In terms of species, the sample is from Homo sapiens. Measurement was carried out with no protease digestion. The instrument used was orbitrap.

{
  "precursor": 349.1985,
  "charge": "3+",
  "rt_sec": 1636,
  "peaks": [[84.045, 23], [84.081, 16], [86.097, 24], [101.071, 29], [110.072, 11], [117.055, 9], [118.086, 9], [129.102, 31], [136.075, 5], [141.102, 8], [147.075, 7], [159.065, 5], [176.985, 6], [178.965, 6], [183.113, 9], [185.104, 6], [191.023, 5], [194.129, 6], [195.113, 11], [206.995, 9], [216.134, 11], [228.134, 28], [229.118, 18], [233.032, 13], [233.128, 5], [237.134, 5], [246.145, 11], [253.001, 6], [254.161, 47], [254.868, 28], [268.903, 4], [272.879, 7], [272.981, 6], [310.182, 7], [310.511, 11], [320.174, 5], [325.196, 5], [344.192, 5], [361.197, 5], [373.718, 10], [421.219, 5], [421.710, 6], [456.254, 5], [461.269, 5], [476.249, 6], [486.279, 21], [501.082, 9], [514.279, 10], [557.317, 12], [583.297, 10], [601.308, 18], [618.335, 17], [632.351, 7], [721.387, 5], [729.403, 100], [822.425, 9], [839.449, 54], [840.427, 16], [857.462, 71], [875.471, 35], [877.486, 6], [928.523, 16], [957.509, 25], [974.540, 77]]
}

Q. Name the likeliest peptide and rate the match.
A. APRPYSKQV - 99%

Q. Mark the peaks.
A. 84.045 (immonium Q-NH3) | 84.081 (immonium K-NH3) | 101.071 (immonium Q) | 118.086 (y1) | 136.075 (immonium Y) | 141.102 (a2) | 228.134 (y2-H2O) | 229.118 (y2-NH3) | 246.145 (y2) | 325.196 (b3) | 361.197 (y6++) | 461.269 (y4) | 721.387 (y6) | 877.486 (y7) | 957.509 (y8-NH3) | 974.540 (y8)

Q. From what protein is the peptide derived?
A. Disintegrin and metalloproteinase domain-containing protein 9 (ADAM9, Q13443), residues 58 to 66.

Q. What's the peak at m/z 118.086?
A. Peak at m/z 118.086, assigned y1: the last residue (V), charge 1+.

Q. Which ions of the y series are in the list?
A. y1, y2, y4, y6, y7 and y8.

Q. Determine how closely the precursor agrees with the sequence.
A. Against the calculated m/z of 349.1978, the error is +1.9 ppm.